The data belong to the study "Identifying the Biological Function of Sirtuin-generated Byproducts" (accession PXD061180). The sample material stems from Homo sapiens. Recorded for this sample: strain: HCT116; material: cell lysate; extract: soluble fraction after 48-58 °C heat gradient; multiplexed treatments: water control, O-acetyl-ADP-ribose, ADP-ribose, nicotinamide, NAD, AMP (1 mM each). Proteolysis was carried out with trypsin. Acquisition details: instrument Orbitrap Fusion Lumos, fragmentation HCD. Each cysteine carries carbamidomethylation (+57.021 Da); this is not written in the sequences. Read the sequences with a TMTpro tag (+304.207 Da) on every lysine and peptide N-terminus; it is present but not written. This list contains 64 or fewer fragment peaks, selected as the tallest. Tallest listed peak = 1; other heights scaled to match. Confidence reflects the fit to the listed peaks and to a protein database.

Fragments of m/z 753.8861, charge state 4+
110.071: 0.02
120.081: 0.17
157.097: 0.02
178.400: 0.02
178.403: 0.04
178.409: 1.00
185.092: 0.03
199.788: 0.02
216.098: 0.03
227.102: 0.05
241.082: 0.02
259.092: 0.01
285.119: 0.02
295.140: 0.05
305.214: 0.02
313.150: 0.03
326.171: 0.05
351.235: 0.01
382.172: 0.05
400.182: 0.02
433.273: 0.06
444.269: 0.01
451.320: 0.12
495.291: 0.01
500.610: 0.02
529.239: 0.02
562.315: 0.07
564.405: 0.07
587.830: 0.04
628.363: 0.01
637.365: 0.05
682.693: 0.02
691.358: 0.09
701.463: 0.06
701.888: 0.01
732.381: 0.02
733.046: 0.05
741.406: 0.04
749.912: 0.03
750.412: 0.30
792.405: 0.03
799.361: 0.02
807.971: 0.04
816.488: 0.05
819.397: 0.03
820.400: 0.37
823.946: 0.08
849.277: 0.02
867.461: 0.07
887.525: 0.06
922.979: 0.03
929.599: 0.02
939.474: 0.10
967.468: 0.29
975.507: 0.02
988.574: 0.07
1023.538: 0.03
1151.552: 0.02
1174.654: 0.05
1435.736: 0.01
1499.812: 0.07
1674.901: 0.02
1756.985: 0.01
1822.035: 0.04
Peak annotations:
- 451.320: y1 +K
- 564.405: y2 +L
- 701.463: y3 +H
- 351.235: y3++
- 816.488: y4 +D
- 887.525: y5 +A
- 444.269: y5++
- 988.574: y6 +T
- 1174.654: y7 +W
- 587.830: y7++
- 637.365: y8++ +V
- 701.888: y9++ +E
- 1499.812: y10 +P
- 750.412: y10++
- 500.610: y10+++
- 823.946: y11++ +F
- 867.461: y12++ +S
- 1023.538: y15++ +PSQ
- 682.693: y15+++
- 433.273: b1 +Q
- 562.315: b2 +E
- 691.358: b3 +E
- 820.400: b4 +E
- 967.468: b5 +F
- 1151.552: b7 +PS
- 628.363: y8-H2O++
- 741.406: y10-H2O++
- 922.979: y13-NH3++
- 792.405: a4
- 939.474: a5
- 157.097: internal PS-CO
- 185.092: internal PS
- 216.098: internal SQ
- 227.102: internal PE
- 241.082: internal EE-H2O
- 259.092: internal EE
- 295.140: internal PSQ-H2O
- 313.150: internal PSQ
- 326.171: internal PEV
- 400.182: internal PSQS
- 110.071: imm(H)
- 120.081: imm(F)
- 305.214: cleaved tag
Call: QEEEFPSQSFPEVWTADHLK 0.99
Mods: only the fixed ones
Calculated mass: 3011.5162 Da
Precursor mass error: -0.3 ppm
Matched intensity: 65%
Cleavages seen: 18 of 19
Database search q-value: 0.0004
Protein's organism: Homo sapiens